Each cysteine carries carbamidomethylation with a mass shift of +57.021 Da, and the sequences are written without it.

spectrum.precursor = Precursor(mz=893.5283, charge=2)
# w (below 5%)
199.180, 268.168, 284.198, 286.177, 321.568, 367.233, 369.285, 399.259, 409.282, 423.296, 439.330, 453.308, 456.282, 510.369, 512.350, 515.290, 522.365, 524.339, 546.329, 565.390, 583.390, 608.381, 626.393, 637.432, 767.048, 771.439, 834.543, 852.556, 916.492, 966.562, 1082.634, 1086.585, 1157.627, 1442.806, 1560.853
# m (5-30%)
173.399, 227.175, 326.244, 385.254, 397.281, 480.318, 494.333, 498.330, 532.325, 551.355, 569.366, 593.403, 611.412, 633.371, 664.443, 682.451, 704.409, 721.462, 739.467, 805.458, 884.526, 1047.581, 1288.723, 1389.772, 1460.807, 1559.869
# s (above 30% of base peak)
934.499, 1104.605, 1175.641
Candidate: LLVATLAGIETATFPLR - 99%
Calculated mass: 1785.0400 Da; Explained intensity: 86%; Cleavages seen: 13 of 16; Protein match: Phenylalanine--tRNA ligase beta subunit (pheT, A0A0D8FSR6); Organism: Ferrimicrobium acidiphilum
Ion assignments: [(1104.605, "y(10)"), (1175.641, "y(11)"), (934.499, "y(8)"), (1389.772, "y(13)"), (1288.723, "y(12)"), (1460.807, "y(14)"), (1047.581, "y(9)"), (385.254, "y(3)"), (805.458, "y(7)"), (227.175, "b(2)"), (593.403, "b(6)-H2O"), (633.371, "y(5)"), (532.325, "y(4)"), (480.318, "b(5)-H2O"), (664.443, "b(7)-H2O"), (326.244, "b(3)"), (611.412, "b(6)"), (704.409, "y(6)"), (884.526, "parent-H2O++"), (498.330, "b(5)"), (1559.869, "y(15)"), (682.451, "b(7)"), (397.281, "b(4)"), (739.467, "b(8)"), (721.462, "b(8)-H2O"), (199.180, "a(2)"), (771.439, "y(15)-H2O++"), (1157.627, "y(11)-H2O"), (834.543, "b(9)-H2O"), (268.168, "internal ATL-H2O"), (852.556, "b(9)"), (916.492, "y(8)-H2O"), (1442.806, "y(14)-H2O"), (284.198, "internal LVA"), (1086.585, "y(10)-H2O"), (286.177, "internal ATL"), (369.285, "a(4)"), (1082.634, "b(11)")]

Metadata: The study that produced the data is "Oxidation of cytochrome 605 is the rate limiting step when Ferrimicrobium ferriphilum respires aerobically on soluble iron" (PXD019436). The sample was taken from Ferrimicrobium acidiphilum DSM 19497. The sample was digested using trypsin. The instrument was Orbitrap Fusion, and the fragmentation method was HCD.